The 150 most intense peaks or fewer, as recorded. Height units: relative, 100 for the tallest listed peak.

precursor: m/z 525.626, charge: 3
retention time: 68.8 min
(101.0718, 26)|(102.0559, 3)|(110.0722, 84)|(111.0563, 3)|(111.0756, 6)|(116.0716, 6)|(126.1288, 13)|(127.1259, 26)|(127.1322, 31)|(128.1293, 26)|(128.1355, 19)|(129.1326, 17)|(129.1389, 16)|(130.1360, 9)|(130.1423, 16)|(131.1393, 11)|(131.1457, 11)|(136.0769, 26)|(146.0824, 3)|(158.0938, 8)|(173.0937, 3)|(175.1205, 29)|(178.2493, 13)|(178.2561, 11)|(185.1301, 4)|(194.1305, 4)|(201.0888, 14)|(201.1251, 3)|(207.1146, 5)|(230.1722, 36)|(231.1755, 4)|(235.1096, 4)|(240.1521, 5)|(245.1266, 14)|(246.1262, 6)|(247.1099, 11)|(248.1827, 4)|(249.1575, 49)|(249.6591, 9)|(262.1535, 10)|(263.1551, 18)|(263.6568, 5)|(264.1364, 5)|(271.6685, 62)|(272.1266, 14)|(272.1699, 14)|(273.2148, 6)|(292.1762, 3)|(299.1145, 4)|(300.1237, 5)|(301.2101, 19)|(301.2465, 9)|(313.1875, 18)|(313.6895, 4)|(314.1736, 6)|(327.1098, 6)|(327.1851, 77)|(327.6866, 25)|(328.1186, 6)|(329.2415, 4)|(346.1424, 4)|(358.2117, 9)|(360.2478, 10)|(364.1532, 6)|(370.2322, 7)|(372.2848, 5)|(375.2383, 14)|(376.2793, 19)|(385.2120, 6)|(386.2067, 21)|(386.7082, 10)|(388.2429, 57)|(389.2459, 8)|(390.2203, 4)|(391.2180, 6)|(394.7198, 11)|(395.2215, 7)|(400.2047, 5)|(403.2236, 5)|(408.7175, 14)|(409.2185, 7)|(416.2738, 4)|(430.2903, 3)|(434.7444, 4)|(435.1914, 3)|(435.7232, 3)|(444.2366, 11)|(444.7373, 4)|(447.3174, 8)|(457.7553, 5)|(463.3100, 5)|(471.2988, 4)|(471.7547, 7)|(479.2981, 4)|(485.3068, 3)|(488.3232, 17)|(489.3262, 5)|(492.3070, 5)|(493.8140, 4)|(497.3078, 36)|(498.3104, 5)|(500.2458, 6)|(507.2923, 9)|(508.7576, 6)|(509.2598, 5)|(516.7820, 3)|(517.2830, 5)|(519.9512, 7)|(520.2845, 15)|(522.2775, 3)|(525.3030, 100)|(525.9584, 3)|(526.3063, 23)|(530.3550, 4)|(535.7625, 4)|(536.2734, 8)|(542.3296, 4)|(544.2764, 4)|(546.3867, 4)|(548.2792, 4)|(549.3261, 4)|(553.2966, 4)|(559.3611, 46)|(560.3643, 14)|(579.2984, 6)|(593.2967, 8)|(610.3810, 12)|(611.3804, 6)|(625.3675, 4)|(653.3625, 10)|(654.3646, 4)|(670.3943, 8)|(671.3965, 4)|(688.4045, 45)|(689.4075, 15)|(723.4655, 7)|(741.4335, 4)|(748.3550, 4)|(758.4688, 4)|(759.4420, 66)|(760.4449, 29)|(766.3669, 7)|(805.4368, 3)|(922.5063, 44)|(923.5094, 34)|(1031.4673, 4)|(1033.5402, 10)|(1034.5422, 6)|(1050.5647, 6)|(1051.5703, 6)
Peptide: (+229.16)-ASHQYAEALLSR
Match probability: 99%
Modifications: a TMT 6/10/11-plex tag on the N-terminus
Elemental formula: C66[13C]4H112N19[15N]O21
Theoretical neutral mass: 1573.8415 Da
Cleavages seen: 11 of 11
Protein match: Peptidase (Dhaf_3346, B8G2L4)
Residues: 176-187
Observed mass: 1573.856 Da
Residues whose order the peaks leave open: none
Labelled peaks: 175.1205 y1 | 262.1535 y2 | 375.2383 y3 | 488.3232 y4 | 559.3611 y5 | 688.4045 y6 | 759.4420 y7 | 922.5063 y8 | 1050.5647 y9 | 301.2101 b1 | 388.2429 b2 | 263.1551 b3²⁺ | 653.3625 b4 | 327.1851 b4²⁺ | 408.7175 b5²⁺ | 444.2366 b6²⁺ | 508.7576 b7²⁺ | 544.2764 b8²⁺ | 158.0938 y1-NH3 | 245.1266 y2-NH3 | 358.2117 y3-NH3 | 471.2988 y4-NH3 | 542.3296 y5-NH3 | 271.6685 y5-NH3²⁺ | 670.3943 y6-H2O | 741.4335 y7-H2O | 1033.5402 y9-NH3 | 516.7820 y9-H2O²⁺ | 370.2322 b2-H2O | 507.2923 b3-H2O | 400.2047 b5-NH3²⁺ | 435.7232 b6-NH3²⁺ | 500.2458 b7-NH3²⁺ | 535.7625 b8-NH3²⁺ | 273.2148 a1 | 360.2478 a2 | 497.3078 a3 | 625.3675 a4 | 519.9512 parent-NH3³⁺ | 173.0937 AE-CO internal | 185.1301 AL internal | 201.0888 AE internal | 201.1251 LS internal | 207.1146 YA-CO internal | 235.1096 YA internal | 272.1266 AEA internal | 314.1736 EAL internal | 346.1424 YAE-H2O internal | 364.1532 YAE internal | 385.2120 AEAL internal | 435.1914 YAEA internal | 101.0718 immonium Q | 102.0559 immonium E | 110.0722 immonium H | 136.0769 immonium Y | 230.1722 whole tag | 126.1288 reporter | 127.1259 reporter | 127.1322 reporter | 128.1293 reporter | 128.1355 reporter | 129.1326 reporter | 129.1389 reporter | 130.1360 reporter | 130.1423 reporter | 131.1393 reporter | 131.1457 reporter | 111.0756 immonium H M+1 | 231.1755 whole tag M+1 | 263.6568 b3²⁺ M+1 | 272.1699 y5-NH3²⁺ M+1 | 327.6866 b4²⁺ M+1 | 389.2459 b2 M+1 | 409.2185 b5²⁺ M+1 | 444.7373 b6²⁺ M+1 | 489.3262 y4 M+1 | 498.3104 a3 M+1 | 509.2598 b7²⁺ M+1 | 560.3643 y5 M+1 | 654.3646 b4 M+1 | 671.3965 y6-H2O M+1 | 689.4075 y6 M+1 | 760.4449 y7 M+1 | 923.5094 y8 M+1 | 1034.5422 y9-NH3 M+1 | 1051.5703 y9 M+1

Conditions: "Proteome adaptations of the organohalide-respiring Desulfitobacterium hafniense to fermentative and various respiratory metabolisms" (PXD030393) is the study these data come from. The sample was taken from Desulfitobacterium hafniense DCB-2. Experimental condition: strain: DCB-2; material: cells; extract: OFF-Gel peptide fraction; fraction: 09. The digest was prepared with trypsin. Measured on Orbitrap Fusion Lumos (HCD).